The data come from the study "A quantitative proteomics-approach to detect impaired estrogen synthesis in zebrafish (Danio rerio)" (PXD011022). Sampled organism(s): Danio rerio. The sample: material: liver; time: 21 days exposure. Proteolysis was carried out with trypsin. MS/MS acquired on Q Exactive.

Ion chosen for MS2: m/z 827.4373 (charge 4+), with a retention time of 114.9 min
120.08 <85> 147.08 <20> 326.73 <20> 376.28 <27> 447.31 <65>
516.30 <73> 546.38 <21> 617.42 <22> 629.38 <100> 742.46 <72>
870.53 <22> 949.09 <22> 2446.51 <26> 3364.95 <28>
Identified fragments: 629.38 is b4, 120.08 is immonium F, 516.30 is b3, 742.46 is b5, 447.31 is y2, 376.28 is y1, 870.53 is b6, 617.42 is y4, 546.38 is y3
Match: (+229.16)-GQTILQFMGTSTFSEYTVINQNAVAK(+229.16)
Confidence: 90%
Not ruled out: none
Theoretical neutral mass: 3305.7372 Da
Error: -5.2 ppm
Backbone bonds with an ion: 8 of 25
Source protein: Alcohol dehydrogenase 8a (adh8a, Q6P0S5)
Protein positions: 135-160
Organism: Danio rerio
Observed mass: 3305.720 Da
Residues whose order the peaks leave open: G1-T3, F7-N22